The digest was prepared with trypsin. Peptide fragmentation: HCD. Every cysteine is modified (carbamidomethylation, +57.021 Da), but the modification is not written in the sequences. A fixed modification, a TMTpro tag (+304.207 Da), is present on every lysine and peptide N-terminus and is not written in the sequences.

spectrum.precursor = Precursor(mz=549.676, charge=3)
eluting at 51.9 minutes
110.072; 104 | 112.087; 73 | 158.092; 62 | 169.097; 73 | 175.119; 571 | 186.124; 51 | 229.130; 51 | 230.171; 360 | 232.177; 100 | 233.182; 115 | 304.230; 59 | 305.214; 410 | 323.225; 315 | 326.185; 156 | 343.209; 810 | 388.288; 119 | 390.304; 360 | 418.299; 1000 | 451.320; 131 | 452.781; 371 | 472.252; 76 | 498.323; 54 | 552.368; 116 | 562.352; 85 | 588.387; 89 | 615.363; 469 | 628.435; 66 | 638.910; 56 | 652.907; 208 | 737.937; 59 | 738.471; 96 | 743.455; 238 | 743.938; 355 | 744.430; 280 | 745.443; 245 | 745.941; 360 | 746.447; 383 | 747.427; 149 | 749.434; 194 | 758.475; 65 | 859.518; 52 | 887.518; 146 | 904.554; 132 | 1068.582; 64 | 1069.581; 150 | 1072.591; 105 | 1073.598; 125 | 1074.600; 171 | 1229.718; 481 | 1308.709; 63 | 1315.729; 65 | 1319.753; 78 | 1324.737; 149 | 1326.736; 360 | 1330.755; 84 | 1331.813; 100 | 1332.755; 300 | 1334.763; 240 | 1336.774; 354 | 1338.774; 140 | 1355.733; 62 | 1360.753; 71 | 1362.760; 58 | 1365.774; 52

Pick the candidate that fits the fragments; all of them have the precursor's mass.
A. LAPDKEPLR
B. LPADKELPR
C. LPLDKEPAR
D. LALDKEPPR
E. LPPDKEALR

Answer C: LPLDKEPAR.

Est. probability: 99%
What each peak is: 112.09 = immonium R-NH3; 158.09 = y1-NH3; 169.10 = int. PA; 175.12 = y1; 229.13 = y2-NH3; 305.21 = whole tag; 326.19 = y3-NH3; 343.21 = y3; 390.30 = a1; 418.30 = b1; 452.78 = y5²⁺; 472.25 = y4; 562.35 = int. KE; 588.39 = b5²⁺; 615.36 = y8²⁺; 628.44 = b3; 652.91 = b6²⁺; 758.48 = int. PLDK; 887.52 = int. PLDKE; 904.55 = y5; 1229.72 = y8